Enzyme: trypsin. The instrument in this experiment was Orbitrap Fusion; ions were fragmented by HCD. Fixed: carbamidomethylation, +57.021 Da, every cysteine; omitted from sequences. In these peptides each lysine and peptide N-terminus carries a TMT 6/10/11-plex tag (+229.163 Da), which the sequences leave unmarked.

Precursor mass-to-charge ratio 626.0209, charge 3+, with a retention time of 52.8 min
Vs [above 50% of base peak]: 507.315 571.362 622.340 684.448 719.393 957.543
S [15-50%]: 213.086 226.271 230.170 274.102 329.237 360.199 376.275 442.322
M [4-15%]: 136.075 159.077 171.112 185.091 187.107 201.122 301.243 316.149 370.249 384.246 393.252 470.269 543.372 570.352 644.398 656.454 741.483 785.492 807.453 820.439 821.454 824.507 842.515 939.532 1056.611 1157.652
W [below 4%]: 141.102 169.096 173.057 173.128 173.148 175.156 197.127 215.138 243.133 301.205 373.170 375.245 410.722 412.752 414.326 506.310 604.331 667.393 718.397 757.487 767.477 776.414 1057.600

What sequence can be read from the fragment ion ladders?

Converting the precursor at m/z 626.0209 (3+) to neutral mass gives 1875.041 Da.

y series, read from the C-terminus, starting from water plus a proton (19.018):
y1 376.275: +357.257 = K(+229.16)
y2 507.315: +131.040 = M
y3 622.340: +115.025 = D
y4 719.393: +97.053 = P
y5 820.439: +101.046 = T
Gap from the last y ion to MH+: 1055.61 = a stretch of undetermined residues

b ladder (N-terminus first), start = proton (1.007):
b1 329.237: +328.230 = V with the terminal +229.16
b2 442.322: +113.085 = L/I
b3 571.362: +129.040 = E
b4 684.448: +113.086 = L/I
b5 785.492: +101.044 = T
b6 842.515: +57.023 = G
b7 957.543: +115.028 = D
b8 1056.611: +99.068 = V
b9 1157.652: +101.041 = T

Calculated mass 1875.043 Da; matched peptide VIELTGDVTPDMK. Telling L from I takes more than these masses.

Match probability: 0.99
Peak annotations: internal TG (159.077) | internal GD (173.057) | internal VT-CO (173.128) | internal PD-CO (185.091) | internal LT-H2O (197.127) | internal VT (201.122) | internal PD (213.086) | internal LT (215.138) | cleaved tag (230.170) | internal IE (243.133) | internal TGD (274.102) | a1 (301.243) | internal DVT (316.149) | b1 (329.237) | y4++ (360.199) | internal TGDV (373.170) | y1 (376.275) | y5++ (410.722) | a2 (414.326) | b2 (442.322) | y2 (507.315) | a3 (543.372) | b3 (571.362) | y3-H2O (604.331) | y3 (622.340) | a4 (656.454) | b4 (684.448) | y4 (719.393) | b5-H2O (767.477) | b5 (785.492) | y5 (820.439) | b6-H2O (824.507) | b6 (842.515) | b7-H2O (939.532) | b7 (957.543) | b8 (1056.611) | b9 (1157.652)